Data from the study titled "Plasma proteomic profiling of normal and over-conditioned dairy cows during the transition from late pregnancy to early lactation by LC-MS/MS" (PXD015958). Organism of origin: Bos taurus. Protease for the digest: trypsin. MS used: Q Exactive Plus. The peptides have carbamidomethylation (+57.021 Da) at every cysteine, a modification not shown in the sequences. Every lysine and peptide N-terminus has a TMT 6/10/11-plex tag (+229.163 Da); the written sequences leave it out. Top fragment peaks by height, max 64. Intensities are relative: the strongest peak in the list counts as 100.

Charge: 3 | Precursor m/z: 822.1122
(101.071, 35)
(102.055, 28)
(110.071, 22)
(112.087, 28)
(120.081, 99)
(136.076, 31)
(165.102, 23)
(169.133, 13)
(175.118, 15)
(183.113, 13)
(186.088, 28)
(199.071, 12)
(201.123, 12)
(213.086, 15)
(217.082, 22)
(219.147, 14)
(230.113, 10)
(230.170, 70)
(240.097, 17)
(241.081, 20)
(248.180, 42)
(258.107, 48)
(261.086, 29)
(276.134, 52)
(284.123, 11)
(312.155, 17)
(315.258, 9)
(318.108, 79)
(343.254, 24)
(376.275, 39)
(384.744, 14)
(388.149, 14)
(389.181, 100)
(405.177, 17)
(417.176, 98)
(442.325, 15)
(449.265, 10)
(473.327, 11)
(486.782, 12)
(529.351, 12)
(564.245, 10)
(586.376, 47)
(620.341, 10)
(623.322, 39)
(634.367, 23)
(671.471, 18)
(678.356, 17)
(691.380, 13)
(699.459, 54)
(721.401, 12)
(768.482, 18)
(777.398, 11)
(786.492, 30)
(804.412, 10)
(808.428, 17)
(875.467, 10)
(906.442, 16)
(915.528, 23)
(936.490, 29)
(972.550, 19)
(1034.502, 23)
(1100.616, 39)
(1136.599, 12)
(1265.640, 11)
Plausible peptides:
#1 IVSGISEGQVETVQ(deam)SSPITFR | uncertain, 50%
#2 none of these | uncertain, 50%
Neutral mass: 2463.315 Da
Fragment assignments: 101.07 [imm(Q)] | 102.06 [imm(E)] | 112.09 [imm(R-NH3)] | 120.08 [imm(F)] | 175.12 [y1] | 230.17 [cleaved tag] | 315.26 [a1] | 343.25 [b1] | 442.33 [b2] | 529.35 [b3] | 586.38 [b4] | 699.46 [b5] | 768.48 [b6-H2O] | 786.49 [b6] | 915.53 [b7] | 936.49 [y8] | 972.55 [b8] | 1100.62 [b9] | 1136.60 [y10] | 1265.64 [y11]